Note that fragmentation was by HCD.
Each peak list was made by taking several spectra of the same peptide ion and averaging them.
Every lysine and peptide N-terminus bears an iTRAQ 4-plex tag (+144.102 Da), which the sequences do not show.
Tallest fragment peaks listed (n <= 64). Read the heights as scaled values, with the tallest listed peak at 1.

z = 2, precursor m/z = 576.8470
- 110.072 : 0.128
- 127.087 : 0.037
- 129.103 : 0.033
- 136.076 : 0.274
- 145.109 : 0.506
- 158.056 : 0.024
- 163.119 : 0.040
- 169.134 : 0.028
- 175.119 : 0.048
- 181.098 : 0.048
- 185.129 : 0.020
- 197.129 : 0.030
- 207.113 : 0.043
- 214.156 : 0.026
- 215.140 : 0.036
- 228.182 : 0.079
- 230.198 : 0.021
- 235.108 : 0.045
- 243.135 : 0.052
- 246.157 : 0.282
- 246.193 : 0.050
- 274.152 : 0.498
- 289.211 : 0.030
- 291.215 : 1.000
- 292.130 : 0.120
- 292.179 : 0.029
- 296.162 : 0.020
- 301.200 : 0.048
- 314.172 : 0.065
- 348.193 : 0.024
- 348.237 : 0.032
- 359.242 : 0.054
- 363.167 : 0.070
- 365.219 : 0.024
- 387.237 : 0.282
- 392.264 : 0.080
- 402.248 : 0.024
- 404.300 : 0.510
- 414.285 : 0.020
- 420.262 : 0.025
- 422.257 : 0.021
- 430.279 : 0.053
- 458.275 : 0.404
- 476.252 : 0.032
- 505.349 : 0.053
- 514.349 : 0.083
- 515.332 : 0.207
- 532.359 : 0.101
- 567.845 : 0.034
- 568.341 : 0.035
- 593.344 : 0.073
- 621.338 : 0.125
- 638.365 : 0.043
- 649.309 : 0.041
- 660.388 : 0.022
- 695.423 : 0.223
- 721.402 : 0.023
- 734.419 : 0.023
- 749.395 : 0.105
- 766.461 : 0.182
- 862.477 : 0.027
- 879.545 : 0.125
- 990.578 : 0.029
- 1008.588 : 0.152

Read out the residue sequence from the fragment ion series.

From precursor m/z 576.8470 and charge 2+, the neutral mass comes to 1151.679 Da.

Take water plus a proton (19.018) as the start and read the y series from the C-terminus:
y1 291.215: +272.197 = K(+144.10)
y2 404.300: +113.085 = L/I
y3 532.359: +128.059 = Q
y4 695.423: +163.064 = Y
y5 766.461: +71.038 = A
y6 879.545: +113.084 = L/I
Difference between MH+ and the last y ion: 273.14 = E with the terminal +144.10

b ions, from the N-terminus, starting at a proton (1.007):
b1 274.152: +273.145 = E with the terminal +144.10
b2 387.237: +113.085 = L/I
b3 458.275: +71.038 = A
b4 621.338: +163.063 = Y
b5 749.395: +128.057 = Q
b6 862.477: +113.082 = L/I
MH+ minus water minus the last b ion: 272.20 = K(+144.10)

Matched to ELAYQIK, 1151.679 Da calc. The steps do not tell L from I, so the letters chosen there are not shown by the ladders.

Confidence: confident
Peak assignments:
imm. Y: 136.076
tag ion: 145.109
internal-LA: 185.129
internal-AY-CO: 207.113
internal-AY: 235.108
a1: 246.157
b1: 274.152
y1: 291.215
internal-YQ: 292.130
internal-LAY: 348.193
a2: 359.242
internal-AYQ: 363.167
b2: 387.237
y2: 404.300
a3: 430.279
b3: 458.275
internal-LAYQ: 476.252
y3-H2O: 514.349
y3-NH3: 515.332
y3: 532.359
precursor-H2O++: 567.845
precursor-H2O++ isotope: 568.341
a4: 593.344
b4: 621.338
y4: 695.423
a5: 721.402
b5: 749.395
y5: 766.461
b6: 862.477
y6: 879.545